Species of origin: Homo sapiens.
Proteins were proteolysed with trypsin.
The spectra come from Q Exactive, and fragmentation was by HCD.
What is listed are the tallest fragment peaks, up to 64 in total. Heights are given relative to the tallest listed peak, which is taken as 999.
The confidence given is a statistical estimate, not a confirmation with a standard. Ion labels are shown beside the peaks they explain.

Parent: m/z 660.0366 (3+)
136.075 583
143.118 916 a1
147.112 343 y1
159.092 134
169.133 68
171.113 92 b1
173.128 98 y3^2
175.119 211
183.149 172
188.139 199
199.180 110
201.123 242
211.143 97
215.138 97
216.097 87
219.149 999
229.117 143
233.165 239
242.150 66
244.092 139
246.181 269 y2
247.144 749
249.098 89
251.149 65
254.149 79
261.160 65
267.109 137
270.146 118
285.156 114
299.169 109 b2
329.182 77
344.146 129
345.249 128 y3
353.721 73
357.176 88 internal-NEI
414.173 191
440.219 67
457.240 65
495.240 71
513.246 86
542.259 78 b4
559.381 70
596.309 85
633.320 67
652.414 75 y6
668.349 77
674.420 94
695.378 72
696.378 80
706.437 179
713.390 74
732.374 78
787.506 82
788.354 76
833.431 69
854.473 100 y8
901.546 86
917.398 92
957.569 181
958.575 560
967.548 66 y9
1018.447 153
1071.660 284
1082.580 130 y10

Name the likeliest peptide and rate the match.
1) [Carbamidomethyl]-LQNEILKDLSDGIHVVK (85%)

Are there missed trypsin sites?
1 left uncut: after K7.

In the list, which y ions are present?
y1, y2, y3, y6, y8, y9 and y10.

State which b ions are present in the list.
b1, b2 and b4.

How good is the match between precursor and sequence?
The expected m/z is 660.0371, making the error -0.8 ppm.